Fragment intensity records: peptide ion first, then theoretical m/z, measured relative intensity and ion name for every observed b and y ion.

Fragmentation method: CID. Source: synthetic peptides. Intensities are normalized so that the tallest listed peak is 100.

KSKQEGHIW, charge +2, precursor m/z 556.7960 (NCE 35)
[
455.240 ... 100 [y3];
795.411 ... 13 [b7];
318.181 ... 9 [y2];
984.490 ... 8 [y8];
492.749 ... 6 [y8 2+];
512.262 ... 6 [y4];
205.097 ... 5 [y1];
908.495 ... 5 [b8];
398.209 ... 4 [b7 2+];
601.330 ... 4 [b5];
472.288 ... 3 [b4];
641.304 ... 3 [y5];
216.134 ... 2 [b2];
344.229 ... 2 [b3];
658.352 ... 2 [b6];
769.363 ... 2 [y6];
897.458 ... 2 [y7];
449.233 ... 1 [y7 2+]
]

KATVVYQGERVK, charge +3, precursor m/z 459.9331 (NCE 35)
[
625.349 ... 100 [y11 2+];
589.830 ... 76 [y10 2+];
588.346 ... 54 [y5];
616.343 ... 31 [b11 2+];
539.306 ... 26 [y9 2+];
440.238 ... 24 [y7 2+];
499.324 ... 18 [b5];
489.772 ... 16 [y8 2+];
716.405 ... 12 [y6];
531.325 ... 10 [y4];
662.387 ... 10 [b6];
566.809 ... 9 [b10 2+];
424.237 ... 8 [b8 2+];
201.645 ... 6 [y3 2+];
358.706 ... 6 [y6 2+];
402.282 ... 6 [y3];
294.677 ... 5 [y5 2+];
879.468 ... 5 [y7];
147.113 ... 4 [y1];
400.255 ... 4 [b4];
200.139 ... 2 [b2];
395.727 ... 2 [b7 2+];
246.181 ... 1 [y2];
266.166 ... 1 [y4 2+];
301.187 ... 1 [b3];
331.697 ... 1 [b6 2+];
488.759 ... 1 [b9 2+]
]

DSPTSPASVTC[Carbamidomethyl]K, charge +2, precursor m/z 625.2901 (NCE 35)
[
524.261 ... 100 [y10 2+];
762.381 ... 33 [y7];
849.413 ... 10 [y8];
408.191 ... 6 [y3];
488.199 ... 5 [b5];
594.292 ... 4 [y5];
401.167 ... 3 [b4];
567.777 ... 3 [y11 2+];
842.389 ... 3 [b9];
507.260 ... 2 [y4];
743.321 ... 2 [b8];
950.461 ... 2 [y9];
1047.514 ... 2 [y10];
1103.467 ... 2 [b11];
656.289 ... 1 [b7]
]

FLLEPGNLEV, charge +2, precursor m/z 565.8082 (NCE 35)
[
628.330 ... 100 [y6];
503.286 ... 82 [b4];
757.373 ... 15 [y7];
374.244 ... 9 [b3];
1013.530 ... 9 [b9];
261.160 ... 7 [b2];
771.404 ... 4 [b7];
884.488 ... 4 [b8];
360.213 ... 3 [y3];
247.129 ... 2 [y2];
474.256 ... 2 [y4]
]

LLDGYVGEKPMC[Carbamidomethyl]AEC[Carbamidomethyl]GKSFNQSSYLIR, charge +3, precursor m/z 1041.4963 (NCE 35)
[
1231.567 ... 100 [y21 2+];
1074.487 ... 69 [y18 2+];
1281.101 ... 57 [y22 2+];
1214.616 ... 40 [y10];
1138.535 ... 38 [y19 2+];
1448.657 ... 24 [y25 2+];
980.516 ... 18 [y8];
780.385 ... 16 [y13 2+];
1127.584 ... 13 [y9];
1391.143 ... 13 [y24 2+];
738.414 ... 12 [y6];
960.441 ... 10 [y16 2+];
1203.608 ... 10 [b11];
998.452 ... 9 [b18 2+];
866.473 ... 8 [y7];
880.425 ... 8 [y15 2+];
1129.008 ... 8 [b20 2+];
1362.633 ... 8 [y23 2+];
1563.718 ... 7 [b14];
847.420 ... 6 [b8];
975.515 ... 6 [b9];
1399.733 ... 6 [y12];
1474.685 ... 6 [b26 2+];
1559.763 ... 6 [y13];
661.356 ... 5 [b6];
954.936 ... 5 [b17 2+];
651.382 ... 4 [y5];
844.907 ... 4 [y14 2+];
1418.143 ... 4 [b25 2+];
562.287 ... 3 [b5];
564.350 ... 3 [y4];
700.370 ... 3 [y12 2+];
1025.961 ... 3 [y17 2+];
1236.553 ... 3 [b22 2+];
1361.601 ... 3 [b24 2+];
1363.638 ... 3 [b12];
1434.676 ... 3 [b13];
1688.806 ... 3 [y14];
1723.749 ... 3 [b15];
401.287 ... 2 [y3];
717.841 ... 2 [b13 2+];
718.377 ... 2 [b7];
1071.986 ... 2 [b19 2+];
1072.567 ... 2 [b10];
1280.069 ... 2 [b23 2+];
1342.711 ... 2 [y11];
1193.037 ... 1 [b21 2+];
1759.843 ... 1 [y15]
]

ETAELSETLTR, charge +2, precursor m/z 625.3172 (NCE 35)
[
706.373 ... 100 [y6];
819.457 ... 48 [y7];
490.298 ... 28 [y4];
619.341 ... 20 [y5];
276.167 ... 18 [y2];
544.261 ... 16 [b5];
389.251 ... 15 [y3];
1019.537 ... 13 [y9];
948.500 ... 10 [y8];
510.272 ... 6 [y9 2+];
431.177 ... 5 [b4];
974.468 ... 5 [b9];
760.336 ... 4 [b7];
861.384 ... 4 [b8];
231.098 ... 2 [b2];
302.135 ... 2 [b3];
410.232 ... 2 [y7 2+];
474.753 ... 2 [y8 2+];
1075.515 ... 2 [b10];
560.796 ... 1 [y10 2+]
]

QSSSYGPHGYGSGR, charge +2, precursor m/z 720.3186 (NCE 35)
[
596.279 ... 100 [y6];
887.412 ... 95 [y9];
830.390 ... 55 [y8];
612.773 ... 47 [y12 2+];
376.194 ... 36 [y4];
539.257 ... 28 [y5];
656.289 ... 28 [y13 2+];
1050.475 ... 25 [y10];
844.358 ... 24 [b8];
444.210 ... 18 [y9 2+];
525.741 ... 16 [y10 2+];
569.257 ... 14 [y11 2+];
1064.443 ... 13 [b10];
733.338 ... 12 [y7];
1224.539 ... 12 [y12];
1137.507 ... 10 [y11];
901.380 ... 8 [b9];
367.172 ... 7 [y7 2+];
610.247 ... 5 [b6];
390.162 ... 4 [b4];
415.699 ... 4 [y8 2+];
553.225 ... 4 [b5];
319.172 ... 3 [y3];
604.752 ... 3 [b12 2+];
1121.465 ... 3 [b11];
1208.497 ... 3 [b12];
216.098 ... 2 [b2];
232.140 ... 2 [y2];
303.130 ... 2 [b3];
1265.518 ... 2 [b13];
1311.571 ... 2 [y13];
561.236 ... 1 [b11 2+];
633.263 ... 1 [b13 2+]
]

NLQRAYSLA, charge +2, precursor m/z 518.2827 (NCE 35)
[
746.394 ... 100 [b6];
473.759 ... 92 [b8 2+];
833.426 ... 62 [b7];
808.431 ... 52 [y7];
290.171 ... 27 [y3];
583.331 ... 25 [b5];
417.217 ... 23 [b7 2+];
453.234 ... 20 [y4];
680.373 ... 20 [y6];
203.139 ... 16 [y2];
228.134 ... 11 [b2];
461.261 ... 11 [y8 2+];
356.193 ... 8 [b3];
946.510 ... 5 [b8];
373.701 ... 3 [b6 2+];
404.719 ... 3 [y7 2+];
512.294 ... 3 [b4];
524.271 ... 2 [y5]
]

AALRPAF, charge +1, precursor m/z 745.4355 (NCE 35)
[
412.267 ... 100 [b4];
334.176 ... 25 [y3];
580.357 ... 21 [b6];
603.361 ... 5 [y5];
490.277 ... 4 [y4];
237.123 ... 3 [y2];
256.166 ... 3 [b3];
509.319 ... 2 [b5];
674.398 ... 2 [y6]
]

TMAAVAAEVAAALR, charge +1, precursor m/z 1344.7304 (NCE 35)
[
600.383 ... 100 [y6];
970.568 ... 29 [y10];
1112.642 ... 25 [y12];
915.460 ... 24 [b10];
745.355 ... 20 [b8];
844.423 ... 20 [b9];
871.500 ... 20 [y9];
1041.605 ... 17 [y11];
986.498 ... 14 [b11];
1057.535 ... 14 [b12];
800.462 ... 10 [y8];
474.238 ... 6 [b5];
729.425 ... 5 [y7];
616.312 ... 3 [b7];
1170.619 ... 3 [b13];
1243.683 ... 3 [y13];
501.314 ... 2 [y5]
]

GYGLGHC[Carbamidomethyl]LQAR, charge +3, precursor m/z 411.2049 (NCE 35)
[
506.261 ... 100 [y9 2+];
421.208 ... 13 [y7 2+];
221.092 ... 7 [b2];
392.698 ... 3 [y6 2+];
278.114 ... 2 [b3];
391.198 ... 2 [b4];
477.751 ... 2 [y8 2+];
374.215 ... 1 [y3]
]

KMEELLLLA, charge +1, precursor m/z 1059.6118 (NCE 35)
[
970.564 ... 100 [b8];
857.480 ... 52 [b7];
744.396 ... 16 [b6];
631.312 ... 4 [b5]
]